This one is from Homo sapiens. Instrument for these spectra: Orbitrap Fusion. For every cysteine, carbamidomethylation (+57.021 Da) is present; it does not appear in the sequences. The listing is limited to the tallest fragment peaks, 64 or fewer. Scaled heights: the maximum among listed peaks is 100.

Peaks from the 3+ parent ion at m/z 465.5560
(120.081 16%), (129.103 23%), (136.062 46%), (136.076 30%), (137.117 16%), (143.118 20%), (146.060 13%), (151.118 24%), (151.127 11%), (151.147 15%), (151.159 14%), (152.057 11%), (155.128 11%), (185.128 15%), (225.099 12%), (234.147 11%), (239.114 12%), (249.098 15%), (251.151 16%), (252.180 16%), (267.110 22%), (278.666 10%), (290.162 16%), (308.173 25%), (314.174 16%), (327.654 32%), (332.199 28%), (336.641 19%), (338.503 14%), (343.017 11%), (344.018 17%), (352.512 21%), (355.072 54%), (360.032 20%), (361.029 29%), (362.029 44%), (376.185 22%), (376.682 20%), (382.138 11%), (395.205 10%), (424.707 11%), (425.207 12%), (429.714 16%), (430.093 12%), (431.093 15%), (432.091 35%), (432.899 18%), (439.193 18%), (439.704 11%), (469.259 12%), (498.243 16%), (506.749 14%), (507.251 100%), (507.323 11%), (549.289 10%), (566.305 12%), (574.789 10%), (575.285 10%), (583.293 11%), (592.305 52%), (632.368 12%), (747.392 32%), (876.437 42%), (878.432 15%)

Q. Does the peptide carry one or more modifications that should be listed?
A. Yes. Present: phosphorylation on S7, a heavy SILAC label on R10 and a heavy SILAC label on K11.

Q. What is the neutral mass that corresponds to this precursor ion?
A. A neutral mass of 1393.646 Da follows from (m/z − 1.00728) × 3.

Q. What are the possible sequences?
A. LGIHEDS[Phospho]QNR[Label:13C(6)15N(4)]K[Label:13C(6)15N(2)]
Reliability: firm

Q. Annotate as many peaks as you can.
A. y1-H2O = 137.117; a2 = 143.118; y1 = 155.128; internal GIH = 308.173; internal HED = 382.138; precursor-H3PO4^3+ = 432.899; y8-H3PO4^2+ = 507.251; y10-H3PO4^2+ = 592.305; y5-H3PO4 = 632.368; y6-H3PO4 = 747.392; y7-H3PO4 = 876.437

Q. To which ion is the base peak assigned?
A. The ion at m/z 507.251 is y8-H3PO4^2+, corresponding to the last 8 residues (HEDSQNRK), charge 2+ after loss of phosphoric acid.